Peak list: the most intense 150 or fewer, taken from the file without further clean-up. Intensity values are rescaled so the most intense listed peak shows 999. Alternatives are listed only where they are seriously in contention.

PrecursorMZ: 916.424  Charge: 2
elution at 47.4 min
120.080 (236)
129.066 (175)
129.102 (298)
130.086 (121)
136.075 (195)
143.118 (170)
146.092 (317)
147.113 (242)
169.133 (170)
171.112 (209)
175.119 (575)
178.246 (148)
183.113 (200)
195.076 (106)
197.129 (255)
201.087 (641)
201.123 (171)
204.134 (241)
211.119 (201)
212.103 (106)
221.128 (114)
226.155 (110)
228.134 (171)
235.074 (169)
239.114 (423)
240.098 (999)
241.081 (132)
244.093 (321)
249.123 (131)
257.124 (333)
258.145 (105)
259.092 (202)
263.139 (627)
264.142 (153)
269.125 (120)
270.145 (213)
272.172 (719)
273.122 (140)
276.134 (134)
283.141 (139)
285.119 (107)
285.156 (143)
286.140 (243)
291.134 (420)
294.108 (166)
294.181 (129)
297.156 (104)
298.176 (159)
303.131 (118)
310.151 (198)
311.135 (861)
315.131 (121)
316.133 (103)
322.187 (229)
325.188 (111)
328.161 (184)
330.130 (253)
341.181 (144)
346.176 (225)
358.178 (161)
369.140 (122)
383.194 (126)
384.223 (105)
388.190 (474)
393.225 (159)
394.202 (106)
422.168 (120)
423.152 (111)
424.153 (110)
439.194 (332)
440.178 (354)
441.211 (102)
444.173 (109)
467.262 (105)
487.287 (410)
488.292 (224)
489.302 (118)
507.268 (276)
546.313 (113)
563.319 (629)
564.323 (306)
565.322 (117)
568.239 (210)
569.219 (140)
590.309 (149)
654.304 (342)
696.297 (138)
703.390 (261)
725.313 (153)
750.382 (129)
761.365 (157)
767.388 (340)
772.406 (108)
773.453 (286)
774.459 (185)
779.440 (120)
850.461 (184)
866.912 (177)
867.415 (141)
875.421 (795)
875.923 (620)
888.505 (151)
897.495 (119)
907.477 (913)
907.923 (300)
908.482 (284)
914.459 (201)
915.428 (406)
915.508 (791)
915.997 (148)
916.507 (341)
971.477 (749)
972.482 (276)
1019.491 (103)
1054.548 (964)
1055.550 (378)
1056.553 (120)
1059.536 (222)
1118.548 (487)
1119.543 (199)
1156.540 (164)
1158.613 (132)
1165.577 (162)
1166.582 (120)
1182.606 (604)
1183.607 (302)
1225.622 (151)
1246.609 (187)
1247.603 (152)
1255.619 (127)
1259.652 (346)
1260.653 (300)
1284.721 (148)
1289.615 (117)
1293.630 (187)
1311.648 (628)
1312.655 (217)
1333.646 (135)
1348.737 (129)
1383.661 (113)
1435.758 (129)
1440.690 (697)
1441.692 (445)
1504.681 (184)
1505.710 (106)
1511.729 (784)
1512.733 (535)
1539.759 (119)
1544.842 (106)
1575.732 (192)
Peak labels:
mz,ion
240.10,b2-NH3
1054.55,y9-CH4SO
907.48,y8-CH4SO
311.14,b3-NH3
1511.73,y13-CH4SO
971.48,y8
1440.69,y12-CH4SO
1311.65,y11-CH4SO
1182.61,y10-CH4SO
175.12,y1
1512.73,y13-CH4SO M+1
1118.55,y9
1441.69,y12-CH4SO M+1
239.11,b2-H2O
1055.55,y9-CH4SO M+1
440.18,b4-NH3
654.30,y5
767.39,y6
257.12,b2
439.19,b4-H2O
1183.61,y10-CH4SO M+1
907.92,precursor-NH3 2+
908.48,y8-CH4SO M+1
507.27,y4
972.48,y8 M+1
703.39,y6-CH4SO
330.13,int AEE
120.08,immonium F
322.19,y2
1312.66,y11-CH4SO M+1
568.24,b5-H2O
914.46,y7
1119.54,y9 M+1
310.15,b3-H2O
1575.73,y13
1246.61,y10
1504.68,y12
328.16,b3
850.46,y7-CH4SO
393.23,y3
1247.60,y10 M+1
590.31,y5-CH4SO
569.22,b5-NH3
696.30,b6-H2O
1056.55,y9-CH4SO M+2
Leading candidate: QQAEEQFGFLM[+15.9949]NAFR [0.99]
Elemental formula: C81H118N22O25S
Backbone bonds with an ion: 12 of 14
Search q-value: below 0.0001

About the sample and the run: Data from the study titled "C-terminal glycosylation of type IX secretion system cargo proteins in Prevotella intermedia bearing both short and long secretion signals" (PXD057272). Sample organism: Prevotella intermedia ATCC 25611 = DSM 20706. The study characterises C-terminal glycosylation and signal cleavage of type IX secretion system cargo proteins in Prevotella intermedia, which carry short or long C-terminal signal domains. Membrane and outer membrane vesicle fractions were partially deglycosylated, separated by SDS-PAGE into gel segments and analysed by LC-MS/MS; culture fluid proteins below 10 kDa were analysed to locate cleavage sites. Sample details: strain: ATCC 25611; medium: brain-heart infusion and tryptic soy broth with hemin, vitamin K and cysteine; time: 24 h growth. Proteins were subjected to digestion with trypsin. The measurements were made on Orbitrap Fusion Lumos.